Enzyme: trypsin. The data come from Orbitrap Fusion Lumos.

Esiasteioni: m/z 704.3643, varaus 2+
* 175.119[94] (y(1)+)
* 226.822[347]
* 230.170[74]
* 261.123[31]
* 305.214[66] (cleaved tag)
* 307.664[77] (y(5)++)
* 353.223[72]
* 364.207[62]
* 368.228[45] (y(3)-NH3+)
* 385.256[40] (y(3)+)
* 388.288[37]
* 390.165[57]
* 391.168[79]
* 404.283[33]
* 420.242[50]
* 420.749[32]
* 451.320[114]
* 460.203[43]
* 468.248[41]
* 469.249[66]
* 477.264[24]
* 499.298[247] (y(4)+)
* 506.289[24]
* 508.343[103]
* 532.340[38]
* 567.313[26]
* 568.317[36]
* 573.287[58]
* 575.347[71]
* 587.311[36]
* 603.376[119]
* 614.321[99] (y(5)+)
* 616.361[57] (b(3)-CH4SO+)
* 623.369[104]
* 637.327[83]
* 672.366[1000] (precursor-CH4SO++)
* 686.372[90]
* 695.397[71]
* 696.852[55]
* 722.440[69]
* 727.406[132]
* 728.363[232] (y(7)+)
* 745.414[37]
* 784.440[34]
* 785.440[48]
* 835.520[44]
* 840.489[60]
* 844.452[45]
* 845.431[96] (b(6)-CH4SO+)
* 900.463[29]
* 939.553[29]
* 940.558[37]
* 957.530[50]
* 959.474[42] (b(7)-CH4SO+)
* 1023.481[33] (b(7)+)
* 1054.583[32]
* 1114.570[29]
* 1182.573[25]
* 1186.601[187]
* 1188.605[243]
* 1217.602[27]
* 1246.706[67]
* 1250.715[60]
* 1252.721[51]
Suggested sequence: (+304.21)-M(+15.99)LDGGDNPLR
Conf.: very high
Mods: a TMTpro tag on the N-terminus and oxidation on M1
Elemental formula: C52[13C]7H99N15[15N]2O20S
Theoretical neutral mass: 1406.7149 Da
Precursor mass error: -0.6 ppm
Bond coverage: 5 of 9
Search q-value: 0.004
Precursor neutral mass: 1406.714 Da
Order taken from the database: M1-D3, P8-L9